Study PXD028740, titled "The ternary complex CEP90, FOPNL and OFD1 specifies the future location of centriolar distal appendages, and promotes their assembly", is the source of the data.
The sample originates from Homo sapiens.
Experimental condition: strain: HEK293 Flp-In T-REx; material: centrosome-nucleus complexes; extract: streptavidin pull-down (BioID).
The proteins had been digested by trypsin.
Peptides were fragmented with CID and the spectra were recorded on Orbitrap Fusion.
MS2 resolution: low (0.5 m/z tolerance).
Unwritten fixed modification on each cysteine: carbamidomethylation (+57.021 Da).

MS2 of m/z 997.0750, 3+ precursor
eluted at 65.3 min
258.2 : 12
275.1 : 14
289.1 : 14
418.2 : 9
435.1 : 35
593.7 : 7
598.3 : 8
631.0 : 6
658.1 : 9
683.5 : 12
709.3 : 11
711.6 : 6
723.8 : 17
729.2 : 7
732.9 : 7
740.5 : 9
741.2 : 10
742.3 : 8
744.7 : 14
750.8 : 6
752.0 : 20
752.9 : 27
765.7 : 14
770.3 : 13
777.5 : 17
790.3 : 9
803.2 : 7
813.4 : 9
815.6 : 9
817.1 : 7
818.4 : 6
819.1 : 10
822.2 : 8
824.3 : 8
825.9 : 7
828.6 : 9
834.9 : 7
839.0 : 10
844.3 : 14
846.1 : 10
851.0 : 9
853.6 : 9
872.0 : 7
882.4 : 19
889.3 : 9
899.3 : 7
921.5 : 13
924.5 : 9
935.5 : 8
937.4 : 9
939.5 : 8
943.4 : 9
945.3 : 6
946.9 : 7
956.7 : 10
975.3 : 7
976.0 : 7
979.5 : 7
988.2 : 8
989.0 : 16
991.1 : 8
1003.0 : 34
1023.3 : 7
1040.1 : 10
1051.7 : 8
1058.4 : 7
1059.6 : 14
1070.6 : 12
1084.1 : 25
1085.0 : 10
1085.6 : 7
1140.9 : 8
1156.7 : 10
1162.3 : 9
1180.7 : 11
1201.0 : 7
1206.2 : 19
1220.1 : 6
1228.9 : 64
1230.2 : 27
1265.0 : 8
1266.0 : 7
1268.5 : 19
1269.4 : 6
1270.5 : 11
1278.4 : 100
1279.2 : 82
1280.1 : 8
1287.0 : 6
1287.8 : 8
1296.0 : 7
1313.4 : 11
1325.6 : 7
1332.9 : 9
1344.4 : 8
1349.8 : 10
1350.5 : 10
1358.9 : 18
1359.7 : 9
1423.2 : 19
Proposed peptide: KGEEEVTAVDGYETDHQDYCEVCQQ
Match confidence: 99%
Not ruled out: none
Mods: only the fixed ones
Formula: C122H181N33O51S2
Precursor mass error: +0.2 ppm
Explained intensity: 23%
Bonds covered: 8 of 24
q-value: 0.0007
Protein match: Chromodomain-helicase-DNA-binding protein 4 (CHD4, Q14839)
Residues: 354-378
Protein's organism: Homo sapiens
Observed mass: 2988.203 Da
Specificity: one end was not made by the enzyme
Order not fixed by the main ion series: K1-A8, G11-T14, D15-Y19, C20-E21
Annotated peaks: 1278.4 is b12 or b22^2+; 1228.9 is b21^2+; 435.1 is y3; 1084.1 is b19^2+; 275.1 is y2; 844.3 is b8; 741.2 is y11^2+; 418.2 is y3-NH3; 943.4 is b9; 991.1 is p-H2O^3+; 872.0 is b16-H2O^2+; 1058.4 is b10